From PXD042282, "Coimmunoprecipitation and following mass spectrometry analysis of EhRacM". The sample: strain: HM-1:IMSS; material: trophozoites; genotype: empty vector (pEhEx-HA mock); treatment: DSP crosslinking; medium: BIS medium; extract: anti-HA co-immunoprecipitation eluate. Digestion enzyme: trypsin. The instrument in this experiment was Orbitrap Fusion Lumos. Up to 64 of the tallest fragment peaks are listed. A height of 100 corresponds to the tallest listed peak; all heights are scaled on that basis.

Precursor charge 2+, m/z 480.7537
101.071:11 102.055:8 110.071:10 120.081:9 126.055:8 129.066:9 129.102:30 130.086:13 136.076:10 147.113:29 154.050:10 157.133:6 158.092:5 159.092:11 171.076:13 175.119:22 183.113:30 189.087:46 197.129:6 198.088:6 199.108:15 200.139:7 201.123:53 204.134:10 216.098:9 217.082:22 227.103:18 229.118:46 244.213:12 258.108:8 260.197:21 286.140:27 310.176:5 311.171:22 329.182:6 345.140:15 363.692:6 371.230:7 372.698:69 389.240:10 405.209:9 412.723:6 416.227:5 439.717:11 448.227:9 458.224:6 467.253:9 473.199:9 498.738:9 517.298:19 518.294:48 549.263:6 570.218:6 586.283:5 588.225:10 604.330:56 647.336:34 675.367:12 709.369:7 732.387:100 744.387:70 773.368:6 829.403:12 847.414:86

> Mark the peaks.
101.071 [internal GA-CO]; 102.055 [imm(E)]; 129.066 [internal GA]; 129.102 [y1-H2O]; 130.086 [y1-NH3]; 147.113 [y1]; 198.088 [internal GAS-H2O]; 201.123 [a2]; 216.098 [internal GAS]; 229.118 [b2]; 258.108 [internal GAE]; 260.197 [y2]; 286.140 [b3]; 329.182 [y7-H2O++]; 345.140 [internal SGAE]; 371.230 [y3-H2O]; 389.240 [y3]; 517.298 [y5]; 604.330 [y6]; 675.367 [y7]; 732.387 [y8]; 829.403 [y9-H2O]; 847.414 [y9]

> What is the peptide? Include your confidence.
1. LDGASGAEIK | 99%
Looks chimeric with: SEPELTER (2+, m/z 480.74): 175.119 [y1]; 217.082 [b2]; 405.209 [y3]; 518.294 [y4]; 647.336 [y5]; 744.387 [y6]